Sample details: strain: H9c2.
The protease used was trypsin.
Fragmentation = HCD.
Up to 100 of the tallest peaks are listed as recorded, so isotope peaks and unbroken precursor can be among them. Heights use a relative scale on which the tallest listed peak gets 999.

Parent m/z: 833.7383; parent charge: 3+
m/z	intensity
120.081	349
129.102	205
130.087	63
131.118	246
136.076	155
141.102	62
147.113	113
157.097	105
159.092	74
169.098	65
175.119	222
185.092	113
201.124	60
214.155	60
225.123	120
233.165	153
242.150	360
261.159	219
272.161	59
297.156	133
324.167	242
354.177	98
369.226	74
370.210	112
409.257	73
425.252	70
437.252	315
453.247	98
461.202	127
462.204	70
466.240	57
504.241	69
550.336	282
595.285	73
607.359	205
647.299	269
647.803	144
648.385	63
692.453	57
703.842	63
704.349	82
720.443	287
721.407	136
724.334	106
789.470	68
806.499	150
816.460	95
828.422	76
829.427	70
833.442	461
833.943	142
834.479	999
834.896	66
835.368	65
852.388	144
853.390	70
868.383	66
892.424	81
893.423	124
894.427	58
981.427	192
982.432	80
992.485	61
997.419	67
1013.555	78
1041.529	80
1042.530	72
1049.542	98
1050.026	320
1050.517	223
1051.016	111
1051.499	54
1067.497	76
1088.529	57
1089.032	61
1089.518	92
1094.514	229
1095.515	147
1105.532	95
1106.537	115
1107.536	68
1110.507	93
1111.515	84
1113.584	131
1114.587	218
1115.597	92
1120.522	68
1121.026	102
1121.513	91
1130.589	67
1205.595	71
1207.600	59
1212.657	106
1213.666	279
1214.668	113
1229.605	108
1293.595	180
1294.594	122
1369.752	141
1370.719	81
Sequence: LQQLFNH(+15.99)TM(+15.99)FILEQEEYQR (confidence 65%)
Neutral mass: 2498.193 Da
Peaks accounted for:
imm(F): 120.081
imm(Y): 136.076
y1: 175.119
a2: 214.155
b2-NH3: 225.123
b2: 242.150
b3: 370.210
y3: 466.240
y4: 595.285
y5: 724.334
y6-NH3: 835.368
y6: 852.388
y6 iso1: 853.390
y7: 981.427
y7 iso1: 982.432
y8: 1094.514
y8 iso1: 1095.515
y17-H2O^2: 1120.522
y17-NH3^2: 1121.026
y9: 1207.600